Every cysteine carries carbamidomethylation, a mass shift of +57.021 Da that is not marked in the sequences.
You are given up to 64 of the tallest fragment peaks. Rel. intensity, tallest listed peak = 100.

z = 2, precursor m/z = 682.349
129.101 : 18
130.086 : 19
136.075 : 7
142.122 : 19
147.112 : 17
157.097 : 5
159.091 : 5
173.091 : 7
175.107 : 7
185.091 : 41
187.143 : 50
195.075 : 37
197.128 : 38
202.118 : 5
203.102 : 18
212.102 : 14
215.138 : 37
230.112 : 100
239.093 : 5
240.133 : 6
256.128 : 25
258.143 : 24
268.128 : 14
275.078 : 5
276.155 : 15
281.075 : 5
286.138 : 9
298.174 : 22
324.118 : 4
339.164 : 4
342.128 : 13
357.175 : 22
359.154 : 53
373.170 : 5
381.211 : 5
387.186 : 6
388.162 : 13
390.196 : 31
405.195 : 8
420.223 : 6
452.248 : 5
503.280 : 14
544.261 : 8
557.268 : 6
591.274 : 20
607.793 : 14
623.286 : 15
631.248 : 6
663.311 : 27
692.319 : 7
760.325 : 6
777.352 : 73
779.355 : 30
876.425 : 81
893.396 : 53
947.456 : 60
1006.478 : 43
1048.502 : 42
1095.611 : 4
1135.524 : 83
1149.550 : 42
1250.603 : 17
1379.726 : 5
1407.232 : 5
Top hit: ITTTAVNCLNEK
Conf.: 0.99
Other candidates: none
Mods: only the fixed ones | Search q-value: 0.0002 | Protein's organism: Saccharomyces cerevisiae | Neutral mass: 1362.683 Da
Fragment ions:
129.101 → y1-H2O
130.086 → y1-NH3
147.112 → y1
173.091 → int TA
175.107 → int TT-CO
185.091 → int TT-H2O
187.143 → a2
197.128 → b2-H2O
203.102 → int TT
215.138 → b2
258.143 → y2-H2O
275.078 → int NC
276.155 → y2
298.174 → b3-H2O
339.164 → int LNE-H2O
357.175 → int LNE
373.170 → y3-NH3
388.162 → int NCL
390.196 → y3
503.280 → y4
663.311 → y5
760.325 → y6-NH3
777.352 → y6
876.425 → y7
947.456 → y8
1048.502 → y9
1149.550 → y10
1250.603 → y11

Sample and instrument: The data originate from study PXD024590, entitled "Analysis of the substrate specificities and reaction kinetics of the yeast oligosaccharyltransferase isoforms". The sample derives from Saccharomyces cerevisiae. Sample details: strain: BY4742 derivative; material: purified oligosaccharyltransferase complex; genotype: OST3 complex only (ost6 deletion, OST3 overexpression, OST4-1D4 tag); extract: tryptic peptides, EndoH deglycosylated. Proteolytic enzyme: trypsin. Acquired on Q Exactive with HCD.